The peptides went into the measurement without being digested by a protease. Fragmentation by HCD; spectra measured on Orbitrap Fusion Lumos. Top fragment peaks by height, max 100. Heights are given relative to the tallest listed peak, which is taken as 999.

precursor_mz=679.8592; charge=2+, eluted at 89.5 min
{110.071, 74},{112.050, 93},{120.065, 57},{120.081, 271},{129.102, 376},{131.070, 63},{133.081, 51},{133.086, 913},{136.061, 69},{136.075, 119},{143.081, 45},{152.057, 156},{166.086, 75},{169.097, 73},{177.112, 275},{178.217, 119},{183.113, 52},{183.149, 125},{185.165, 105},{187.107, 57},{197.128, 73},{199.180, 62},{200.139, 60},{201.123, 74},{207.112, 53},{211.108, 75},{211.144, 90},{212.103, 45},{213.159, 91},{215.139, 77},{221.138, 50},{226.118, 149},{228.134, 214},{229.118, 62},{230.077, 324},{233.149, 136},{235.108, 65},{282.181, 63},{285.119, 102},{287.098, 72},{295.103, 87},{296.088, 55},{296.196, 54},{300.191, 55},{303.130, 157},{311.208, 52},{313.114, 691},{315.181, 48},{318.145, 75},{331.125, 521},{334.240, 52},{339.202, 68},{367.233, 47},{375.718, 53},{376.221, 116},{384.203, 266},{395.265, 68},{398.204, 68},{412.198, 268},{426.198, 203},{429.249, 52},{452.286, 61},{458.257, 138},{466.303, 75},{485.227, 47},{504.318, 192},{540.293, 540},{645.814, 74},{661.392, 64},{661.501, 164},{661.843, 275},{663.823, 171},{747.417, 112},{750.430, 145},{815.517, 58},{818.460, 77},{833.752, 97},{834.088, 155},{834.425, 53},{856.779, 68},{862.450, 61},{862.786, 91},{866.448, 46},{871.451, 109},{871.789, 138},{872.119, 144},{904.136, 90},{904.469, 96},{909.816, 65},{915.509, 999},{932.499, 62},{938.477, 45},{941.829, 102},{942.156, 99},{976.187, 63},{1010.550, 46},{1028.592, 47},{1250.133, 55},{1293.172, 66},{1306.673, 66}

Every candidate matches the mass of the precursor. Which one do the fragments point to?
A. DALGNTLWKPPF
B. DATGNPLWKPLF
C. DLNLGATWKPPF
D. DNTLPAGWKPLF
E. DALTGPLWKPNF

The peptide is DNTLPAGWKPLF (D).

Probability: 99%
Peaks accounted for:
| m/z | ion |
|---|---|
| 166.086 | y1 |
| 376.221 | y3 |
| 504.318 | y4 |
| 747.417 | y6 |
| 818.460 | y7 |
| 915.509 | y8 |
| 458.257 | y8++ |
| 1028.592 | y9 |
| 230.077 | b2 |
| 331.125 | b3 |
| 313.114 | b3-H2O |
| 426.198 | b4-H2O |
| 303.130 | a3 |
| 226.118 | int(PAG) |
| 282.181 | int(LPA) |
| 339.202 | int(LPAG) |
| 412.198 | int(PAGW) |
| 540.293 | int(PAGWK) |
| 120.081 | imm(F) |